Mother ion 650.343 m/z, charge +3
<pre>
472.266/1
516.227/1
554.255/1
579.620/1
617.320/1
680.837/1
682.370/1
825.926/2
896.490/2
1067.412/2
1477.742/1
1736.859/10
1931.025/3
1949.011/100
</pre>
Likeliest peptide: VISTAHSLEDK[+86.0368]QHLER
Conf.: possible
Observed mass: 1948.007 Da
Fragment matches: 682.370 y5+, 896.490 y6+, 1477.742 y11+, 1736.859 y14+, 579.620 y14+++, 617.320 y15+++, 1949.011 parent+

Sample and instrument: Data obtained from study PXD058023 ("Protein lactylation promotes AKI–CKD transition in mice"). Biological source: Mus musculus. Conditions of this sample: material: kidney. Digestion enzyme: trypsin. These spectra were measured on timsTOF Pro. Charge deconvolution was applied to those fragments whose charge was readable.